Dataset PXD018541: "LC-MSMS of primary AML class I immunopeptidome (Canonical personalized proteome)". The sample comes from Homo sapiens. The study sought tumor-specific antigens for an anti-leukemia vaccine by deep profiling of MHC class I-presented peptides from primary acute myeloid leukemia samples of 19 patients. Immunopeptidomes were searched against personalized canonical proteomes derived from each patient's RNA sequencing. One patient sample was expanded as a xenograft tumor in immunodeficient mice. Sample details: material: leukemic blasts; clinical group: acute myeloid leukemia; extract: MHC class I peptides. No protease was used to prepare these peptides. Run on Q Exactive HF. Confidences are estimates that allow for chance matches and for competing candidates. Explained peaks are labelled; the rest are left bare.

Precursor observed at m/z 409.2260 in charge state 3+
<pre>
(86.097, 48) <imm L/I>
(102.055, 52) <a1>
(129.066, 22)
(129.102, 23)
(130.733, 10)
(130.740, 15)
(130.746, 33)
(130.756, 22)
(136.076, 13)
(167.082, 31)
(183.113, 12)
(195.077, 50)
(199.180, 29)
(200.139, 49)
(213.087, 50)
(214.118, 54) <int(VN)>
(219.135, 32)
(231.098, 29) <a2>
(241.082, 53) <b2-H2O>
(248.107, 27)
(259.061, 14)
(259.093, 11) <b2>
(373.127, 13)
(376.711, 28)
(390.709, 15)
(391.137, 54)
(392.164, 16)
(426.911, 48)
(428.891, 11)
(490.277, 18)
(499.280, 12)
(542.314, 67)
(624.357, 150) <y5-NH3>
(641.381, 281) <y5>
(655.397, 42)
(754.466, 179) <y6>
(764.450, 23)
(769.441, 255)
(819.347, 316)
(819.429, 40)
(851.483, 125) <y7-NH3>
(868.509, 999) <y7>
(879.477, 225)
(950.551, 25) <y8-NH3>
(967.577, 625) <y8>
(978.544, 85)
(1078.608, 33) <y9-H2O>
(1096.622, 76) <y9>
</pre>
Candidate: EEVNIPNRRV
ID confidence: secure
Calculated mass: 1224.6575 Da | Precursor mass error: -1.1 ppm | Matched intensity: 62% | Backbone bonds with an ion: 5 of 9 | Organism: Homo sapiens | Observed mass: 1224.656 Da | Stretches of unproven order: P6-V10